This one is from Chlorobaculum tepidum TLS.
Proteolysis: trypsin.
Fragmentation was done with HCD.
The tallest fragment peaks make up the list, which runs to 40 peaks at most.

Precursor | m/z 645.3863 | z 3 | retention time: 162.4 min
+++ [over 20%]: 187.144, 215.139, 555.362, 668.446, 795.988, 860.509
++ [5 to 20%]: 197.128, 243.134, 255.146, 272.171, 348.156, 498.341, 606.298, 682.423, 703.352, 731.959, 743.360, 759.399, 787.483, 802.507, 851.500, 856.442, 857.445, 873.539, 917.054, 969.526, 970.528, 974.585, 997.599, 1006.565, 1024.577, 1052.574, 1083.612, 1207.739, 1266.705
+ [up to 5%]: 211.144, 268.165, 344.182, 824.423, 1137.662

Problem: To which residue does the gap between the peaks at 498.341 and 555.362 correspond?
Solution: Spacing 57.021 -> glycine (G), residue mass 57.021.

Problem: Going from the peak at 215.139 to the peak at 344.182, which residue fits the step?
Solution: Spacing 129.043 -> glutamate (E), residue mass 129.043.

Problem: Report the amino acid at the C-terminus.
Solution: R, that is, arginine.

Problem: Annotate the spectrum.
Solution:
860.509: y15++
187.144: a2
555.362: y5
215.139: b2
795.988: y14++
668.446: y6
1266.705: b11
1024.577: b9
1207.739: y11
731.959: y13++
272.171: y2
682.423: y12++
1006.565: b9-H2O
243.134: internal-LE
498.341: y4
255.146: y2-NH3
197.128: b2-H2O
851.500: y15-H2O++
997.599: y9
917.054: y16++
344.182: b3
1137.662: b10
211.144: internal-PI

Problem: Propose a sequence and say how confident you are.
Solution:
#1 TLEQVRPISIELGLIPR 99%
Probably mixed in: ATIESAEFLLLHTGWSR (3+, m/z 644.34): y5 606.298, y6 743.360, y7 856.442, y8 969.526